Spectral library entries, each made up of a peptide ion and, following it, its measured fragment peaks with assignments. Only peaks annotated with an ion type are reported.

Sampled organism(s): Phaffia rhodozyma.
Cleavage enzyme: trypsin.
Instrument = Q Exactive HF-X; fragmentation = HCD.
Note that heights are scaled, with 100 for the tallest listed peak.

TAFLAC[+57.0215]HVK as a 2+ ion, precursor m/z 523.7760
614.307; I=100 (y5)
120.081; I=98 (immonium F)
145.097; I=96 (a2)
173.092; I=73 (b2)
727.391; I=68 (y6)
874.460; I=67 (y7)
233.165; I=37 (internal FL-CO)
320.160; I=32 (b3)
147.113; I=25 (y1)
543.270; I=25 (y4)
129.102; I=23 (y1-H2O)
437.733; I=23 (y7²⁺)
383.240; I=19 (y3)
369.133; I=16 (internal AC[+57.0215]H)
130.086; I=15 (y1-NH3)
468.202; I=13 (internal AC[+57.0215]HV)
110.071; I=13 (immonium H)
261.159; I=12 (internal FL)
364.199; I=10 (y6²⁺)
298.097; I=10 (internal C[+57.0215]H)
482.217; I=9 (internal LAC[+57.0215]H)
237.134; I=8 (internal HV)
191.118; I=8 (internal AF-CO)
246.181; I=8 (y2)
397.164; I=7 (internal C[+57.0215]HV)
219.113; I=7 (internal AF)
945.497; I=6 (y8)
Confidence in the match: 99%

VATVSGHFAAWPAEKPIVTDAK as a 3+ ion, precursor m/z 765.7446
743.429; I=100 (y7)
218.150; I=88 (y2)
129.102; I=68 (y1-H2O)
159.092; I=65 (immonium W)
584.831; I=61 (y11²⁺)
941.484; I=59 (b10)
1168.657; I=57 (y11)
1127.562; I=42 (b11)
171.113; I=41 (b2)
143.118; I=34 (a2)
147.113; I=30 (y1)
963.000; I=27 (y18²⁺)
298.139; I=27 (internal PAE)
254.150; I=24 (b3-H2O)
272.160; I=23 (b3)
434.224; I=20 (y4)
426.234; I=19 (internal PAEK)
110.071; I=17 (immonium H)
200.139; I=16 (y2-H2O)
1099.568; I=16 (a11)
169.097; I=15 (internal PA)
871.525; I=14 (y8)
526.285; I=14 (internal PIVTD)
1039.532; I=13 (b20²⁺)
353.217; I=13 (b4-H2O)
799.410; I=13 (b8)
677.870; I=13 (y12²⁺)
1072.605; I=13 (y10 M+1)
141.102; I=13 (internal PA-CO)
120.081; I=12 (immonium F)
870.444; I=11 (b9)
533.292; I=11 (y5)
1071.599; I=11 (y10)
1354.732; I=11 (y12)
333.176; I=10 (y3)
1000.562; I=10 (y9)
732.717; I=9 (y21³⁺)
919.487; I=9 (y17²⁺)
130.086; I=9 (y1-NH3)
Confidence in the match: 99%

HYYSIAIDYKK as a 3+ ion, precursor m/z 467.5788
129.102; I=100 (y1-H2O)
136.076; I=81 (immonium Y)
110.071; I=53 (immonium H)
553.298; I=45 (y4)
551.224; I=44 (b4)
301.129; I=43 (b2)
533.214; I=40 (b4-H2O)
737.420; I=34 (y6)
666.381; I=30 (y5)
646.298; I=24 (b5-H2O)
438.271; I=23 (y3)
735.346; I=22 (b6)
147.113; I=20 (y1)
275.208; I=18 (y2)
664.307; I=17 (b5)
273.135; I=15 (a2)
464.193; I=14 (b3)
446.181; I=12 (b3-H2O)
130.086; I=12 (y1-NH3)
Confidence in the match: 99%